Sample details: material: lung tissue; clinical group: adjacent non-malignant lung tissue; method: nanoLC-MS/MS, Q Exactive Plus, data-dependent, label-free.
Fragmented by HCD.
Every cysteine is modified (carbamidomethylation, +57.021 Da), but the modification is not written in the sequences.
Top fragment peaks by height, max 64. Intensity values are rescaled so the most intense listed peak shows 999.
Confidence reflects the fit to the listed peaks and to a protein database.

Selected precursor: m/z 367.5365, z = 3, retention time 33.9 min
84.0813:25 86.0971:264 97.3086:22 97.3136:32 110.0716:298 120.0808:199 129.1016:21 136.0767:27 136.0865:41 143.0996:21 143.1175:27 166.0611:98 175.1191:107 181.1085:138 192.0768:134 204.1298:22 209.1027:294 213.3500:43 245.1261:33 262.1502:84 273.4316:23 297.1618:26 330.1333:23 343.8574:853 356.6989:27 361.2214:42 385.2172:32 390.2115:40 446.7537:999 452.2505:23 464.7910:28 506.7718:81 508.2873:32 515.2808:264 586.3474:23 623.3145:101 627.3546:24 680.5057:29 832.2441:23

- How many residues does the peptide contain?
  9 residues in total.

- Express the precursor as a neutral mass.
  1099.588 Da, which is the difference m/z − 1.00728 multiplied by 3.

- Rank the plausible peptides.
    AHIRDFVSR - 99%

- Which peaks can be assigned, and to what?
    86.0971 immonium L/I
  110.0716 immonium H
  120.0808 immonium F
  175.1191 y1
  181.1085 a2
  209.1027 b2
  245.1261 y2-17
  262.1502 y2
  297.1618 b5^2
  343.8574 y8^3
  361.2214 y3
  385.2172 int(IRD)
  390.2115 y6^2
  446.7537 y7^2
  506.7718 y8-17^2
  508.2873 y4
  515.2808 y8^2
  623.3145 y5